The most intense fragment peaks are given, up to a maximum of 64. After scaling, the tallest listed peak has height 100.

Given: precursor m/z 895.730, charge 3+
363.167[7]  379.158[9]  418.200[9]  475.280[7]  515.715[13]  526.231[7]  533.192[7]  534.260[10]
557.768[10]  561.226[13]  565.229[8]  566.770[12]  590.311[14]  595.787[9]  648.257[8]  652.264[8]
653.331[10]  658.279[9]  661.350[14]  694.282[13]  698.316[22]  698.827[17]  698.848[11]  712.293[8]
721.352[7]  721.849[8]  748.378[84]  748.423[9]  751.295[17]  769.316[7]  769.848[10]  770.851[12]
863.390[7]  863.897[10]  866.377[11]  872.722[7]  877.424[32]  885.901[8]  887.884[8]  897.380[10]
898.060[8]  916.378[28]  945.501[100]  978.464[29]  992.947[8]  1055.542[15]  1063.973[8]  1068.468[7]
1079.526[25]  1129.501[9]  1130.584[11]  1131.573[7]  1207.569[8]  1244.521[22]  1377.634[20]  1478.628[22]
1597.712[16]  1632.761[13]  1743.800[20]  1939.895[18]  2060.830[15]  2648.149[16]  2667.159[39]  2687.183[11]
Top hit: QSYFADGFNVDFSQTTESADTINK
Confidence: firm
Chemical formula: C117H169N29O44 | Backbone bonds with an ion: 15 of 23 | Protein match: Thyroxine-binding globulin (LOC116057271, A0A8D0AQL3) | Protein positions: 173-196 | Precursor neutral mass: 2684.168 Da | Stretches of unproven order: Q1-Y3, A5-D6, N9-V10, F12-S13, T21-K24
Fragment matches: 363.167 = internal-FSQ | 379.158 = b3 | 475.280 = y4 | 526.231 = b4 | 590.311 = y5 | 595.787 = y11-NH3++ | 661.350 = y6 | 694.282 = b6-H2O | 712.293 = b6 | 721.352 = y13++ | 721.849 = y13++ M+1 | 748.378 = y7 | 751.295 = b7-H2O | 769.316 = b7 | 769.848 = y14-H2O++ | 877.424 = y8 | 916.378 = b8 | 978.464 = y9 | 1079.526 = y10 | 1129.501 = b10 | 1207.569 = y11 | 1244.521 = b11 | 1478.628 = b13

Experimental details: Digest: trypsin. Instrument | timsTOF Pro.